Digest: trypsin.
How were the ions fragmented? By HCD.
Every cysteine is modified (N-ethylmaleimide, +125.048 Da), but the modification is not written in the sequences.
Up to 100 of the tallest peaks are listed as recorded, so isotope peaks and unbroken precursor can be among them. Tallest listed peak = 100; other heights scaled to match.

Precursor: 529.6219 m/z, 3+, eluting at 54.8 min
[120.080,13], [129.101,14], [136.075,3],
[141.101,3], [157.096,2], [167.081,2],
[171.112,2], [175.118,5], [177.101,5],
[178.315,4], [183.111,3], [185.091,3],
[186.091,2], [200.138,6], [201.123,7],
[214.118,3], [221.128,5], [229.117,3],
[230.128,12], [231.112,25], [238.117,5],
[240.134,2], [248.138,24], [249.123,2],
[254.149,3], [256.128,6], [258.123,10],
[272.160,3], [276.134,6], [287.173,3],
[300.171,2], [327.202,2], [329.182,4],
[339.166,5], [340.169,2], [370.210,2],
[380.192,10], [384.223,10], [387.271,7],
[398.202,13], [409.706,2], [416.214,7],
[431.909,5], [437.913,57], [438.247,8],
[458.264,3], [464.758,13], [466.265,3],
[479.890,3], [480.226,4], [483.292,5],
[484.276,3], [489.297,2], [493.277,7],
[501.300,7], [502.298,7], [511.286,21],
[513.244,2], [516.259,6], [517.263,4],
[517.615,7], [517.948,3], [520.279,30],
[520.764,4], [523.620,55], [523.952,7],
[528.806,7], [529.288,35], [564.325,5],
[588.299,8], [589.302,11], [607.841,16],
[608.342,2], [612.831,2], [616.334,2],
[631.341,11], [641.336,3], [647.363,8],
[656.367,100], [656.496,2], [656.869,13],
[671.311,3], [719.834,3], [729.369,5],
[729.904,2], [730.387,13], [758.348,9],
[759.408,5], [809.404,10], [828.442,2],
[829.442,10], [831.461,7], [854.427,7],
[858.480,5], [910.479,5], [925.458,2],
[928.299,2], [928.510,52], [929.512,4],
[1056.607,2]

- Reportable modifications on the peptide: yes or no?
  No, none.

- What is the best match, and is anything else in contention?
  - QFPSAKPTVEDLVR (prob. 0.99)

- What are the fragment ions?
  y12++ 656.367, y12+++ 437.913, p-H2O+++ 523.620, y8 928.510, a2 248.138, y11++ 607.841, y8++ 464.758, y12++ iso1 656.869, Imm-F 120.080, y5 631.341, b2-H2O 258.123, internal-PSAK 384.223, y12-H2O++ 647.363, y12+++ iso1 438.247, p-H2O+++ iso1 523.952, y7 831.461, y3 387.271, internal-TV 201.123, b2 276.134, internal-AK 200.138, internal-PSA 256.128, y1 175.118, internal-PSA-H2O 238.117, y10++ 564.325, y8 iso1 929.512, internal-PS 185.091, b6-H2O 641.336, internal-VE 229.117, internal-SAK 287.173, internal-TV-H2O 183.111, y13++ 729.904, y9 1056.607, b5-H2O 513.244, internal-PS-CO 157.096, internal-KPT 327.202, internal-PS-H2O 167.081, y11++ iso1 608.342